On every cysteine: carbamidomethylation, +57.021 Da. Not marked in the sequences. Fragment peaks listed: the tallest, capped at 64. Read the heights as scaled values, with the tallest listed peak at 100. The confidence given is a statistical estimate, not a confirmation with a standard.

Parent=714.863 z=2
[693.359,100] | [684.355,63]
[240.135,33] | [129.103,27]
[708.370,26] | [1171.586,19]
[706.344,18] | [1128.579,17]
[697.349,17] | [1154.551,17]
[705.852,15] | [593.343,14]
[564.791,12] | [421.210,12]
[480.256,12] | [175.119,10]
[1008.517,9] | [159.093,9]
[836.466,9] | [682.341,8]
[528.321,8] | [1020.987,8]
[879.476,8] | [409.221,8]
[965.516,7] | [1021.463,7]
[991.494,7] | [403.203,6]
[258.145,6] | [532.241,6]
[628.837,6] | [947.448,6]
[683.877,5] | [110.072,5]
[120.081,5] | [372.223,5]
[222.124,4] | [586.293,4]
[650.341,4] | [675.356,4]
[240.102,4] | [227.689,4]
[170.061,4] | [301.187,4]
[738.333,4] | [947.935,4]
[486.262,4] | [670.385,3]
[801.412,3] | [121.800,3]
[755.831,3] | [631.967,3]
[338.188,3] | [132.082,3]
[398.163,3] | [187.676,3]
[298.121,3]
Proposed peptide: EKYEK(carb)DIAAYR [very likely]
PTMs: carbamylation on K5
Elemental formula: C63H97N17O21
Theoretical neutral mass: 1427.7045 Da
Intensity explained: 38%
Backbone bonds with an ion: 10 of 10
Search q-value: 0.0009
Measured neutral mass: 1427.711 Da
Residues whose order the peaks leave open: none
Ions assigned: 175.119 (y1), 240.135 (b2-H2O), 258.145 (b2), 338.188 (y2), 403.203 (b3-H2O), 409.221 (y3), 421.210 (b3), 480.256 (y4), 532.241 (b4-H2O), 586.293 (y9(2+)), 593.343 (y5), 650.341 (y10(2+)), 705.852 (precursor-H2O(2+)), 706.344 (precursor-NH3(2+)), 708.370 (y6), 879.476 (y7), 991.494 (y8-NH3), 1008.517 (y8), 1154.551 (y9-NH3), 1171.586 (y9)

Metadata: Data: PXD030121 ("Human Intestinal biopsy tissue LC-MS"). Sample organism: Homo sapiens. Recorded for this sample: material: colon biopsy tissue; clinical group: severe ulcerative colitis; treatment: none (no infliximab history). enzyme=trypsin. MS2 spectra: HCD, acquired on Orbitrap Exploris 480.